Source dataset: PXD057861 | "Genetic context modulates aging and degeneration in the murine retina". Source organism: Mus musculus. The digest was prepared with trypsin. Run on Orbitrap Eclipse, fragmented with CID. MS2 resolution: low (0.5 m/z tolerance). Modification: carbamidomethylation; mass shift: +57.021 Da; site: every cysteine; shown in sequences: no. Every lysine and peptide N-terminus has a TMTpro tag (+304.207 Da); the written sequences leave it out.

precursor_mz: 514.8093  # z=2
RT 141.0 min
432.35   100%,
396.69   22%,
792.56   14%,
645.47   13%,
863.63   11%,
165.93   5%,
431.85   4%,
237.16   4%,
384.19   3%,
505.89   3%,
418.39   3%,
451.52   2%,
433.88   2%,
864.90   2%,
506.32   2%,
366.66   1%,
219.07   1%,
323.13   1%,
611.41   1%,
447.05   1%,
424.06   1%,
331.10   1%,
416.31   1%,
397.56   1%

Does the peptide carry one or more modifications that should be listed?
No, nothing to report.

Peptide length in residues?
The peptide is 7 residues long.

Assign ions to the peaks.
237.16 (y2), 384.19 (y3), 418.39 (b1), 645.47 (b4), 792.56 (b5), 863.63 (b6), 505.89 (p-H2O++)

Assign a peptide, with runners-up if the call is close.
IGGIFAF
Posterior probability: 99%

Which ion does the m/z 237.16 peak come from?
Peak at m/z 237.16, assigned y2: the last 2 residues (AF), charge 1+.

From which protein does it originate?
Sterol carrier protein 2 (Scp2, P32020), residues 455 to 461.

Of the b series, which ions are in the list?
b1, b4, b5 and b6.